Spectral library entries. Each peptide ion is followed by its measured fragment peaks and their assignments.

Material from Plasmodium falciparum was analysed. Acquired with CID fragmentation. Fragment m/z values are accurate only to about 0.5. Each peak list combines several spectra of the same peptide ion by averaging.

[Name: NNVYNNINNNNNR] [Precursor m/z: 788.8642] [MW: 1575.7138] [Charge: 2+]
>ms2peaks
* 311.22 -> 47 "b3-NH3";
* 328.23 -> 200 "b3";
* 403.39 -> 88 "y3";
* 517.35 -> 142 "y4";
* 588.37 -> 46 "b5-NH3";
* 605.34 -> 53 "b5";
* 625.54 -> 68 "y10 2+";
* 631.40 -> 118 "y5";
* 667.01 -> 62;
* 674.59 -> 73;
* 675.46 -> 106;
* 681.88 -> 66;
* 697.95 -> 46;
* 702.34 -> 56 "b6-NH3";
* 714.85 -> 65;
* 723.01 -> 85;
* 724.09 -> 94;
* 728.42 -> 140 "y6-NH3";
* 729.39 -> 58 "y6-NH3 M+1";
* 731.62 -> 67;
* 745.24 -> 594 "y6";
* 746.44 -> 340;
* 770.51 -> 181;
* 771.75 -> 1000;
* 772.56 -> 417;
* 779.71 -> 244 "parent-H2O 2+";
* 780.45 -> 365;
* 798.47 -> 54;
* 815.26 -> 205 "b7-NH3";
* 816.41 -> 88 "b7-NH3 M+1";
* 833.45 -> 60;
* 858.42 -> 102 "y7";
* 972.45 -> 189 "y8";
* 973.54 -> 58 "y8 M+1";
* 1086.47 -> 184 "y9";
* 1087.53 -> 99 "y9 M+1";
* 1232.43 -> 56 "y10-NH3";
* 1233.49 -> 52 "y10-NH3 M+1";
* 1249.54 -> 277 "y10";
* 1250.50 -> 161 "y10 M+1"
$$$$
Estimated confidence: 0.99